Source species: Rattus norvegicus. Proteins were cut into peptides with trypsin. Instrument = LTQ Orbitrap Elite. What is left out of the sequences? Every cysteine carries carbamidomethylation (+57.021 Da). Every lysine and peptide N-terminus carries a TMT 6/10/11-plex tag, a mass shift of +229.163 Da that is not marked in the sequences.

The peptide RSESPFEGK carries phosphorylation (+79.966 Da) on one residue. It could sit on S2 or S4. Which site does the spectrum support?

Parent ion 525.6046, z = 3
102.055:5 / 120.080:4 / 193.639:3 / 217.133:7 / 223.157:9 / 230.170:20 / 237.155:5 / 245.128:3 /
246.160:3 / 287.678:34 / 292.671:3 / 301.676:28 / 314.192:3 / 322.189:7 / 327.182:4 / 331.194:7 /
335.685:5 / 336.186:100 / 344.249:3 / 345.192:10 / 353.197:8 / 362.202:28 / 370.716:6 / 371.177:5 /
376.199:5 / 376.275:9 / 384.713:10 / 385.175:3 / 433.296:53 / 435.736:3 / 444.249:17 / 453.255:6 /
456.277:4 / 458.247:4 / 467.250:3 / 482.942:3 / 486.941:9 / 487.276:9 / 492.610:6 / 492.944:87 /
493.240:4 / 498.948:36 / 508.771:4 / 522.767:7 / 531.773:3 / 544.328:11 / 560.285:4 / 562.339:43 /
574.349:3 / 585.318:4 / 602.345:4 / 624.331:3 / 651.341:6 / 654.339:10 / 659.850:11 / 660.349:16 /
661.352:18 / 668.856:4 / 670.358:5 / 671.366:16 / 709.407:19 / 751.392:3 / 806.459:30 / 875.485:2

The modification is located at S4, i.e. RSES(+79.97)PFEGK. The signal assigned to b2 2+ at 237.155, b3 2+ at 301.676 and b3 at 602.345 is compatible with S4 and not with S2.

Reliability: 0.99
Identified fragments: 336.186 b4-H3PO4 2+, 492.944 precursor-H3PO4 3+, 433.296 y2, 562.339 y3, 806.459 y5, 301.676 b3 2+, 230.170 intact tag, 709.407 y4, 671.366 b4-H3PO4, 544.328 y3-H2O, 384.713 b5-H3PO4 2+, 376.275 y1, 217.133 int PF-CO, 522.767 b7-H3PO4 2+, 102.055 immonium E, 237.155 b2 2+, 458.247 b6-H3PO4 2+, 120.080 immonium F, 585.318 b3-NH3, 456.277 b2-NH3, 602.345 b3, 385.175 b4 2+, 193.639 b1 2+, 574.349 a3, 245.128 int PF, 292.671 b3-H2O 2+, 875.485 y6-H3PO4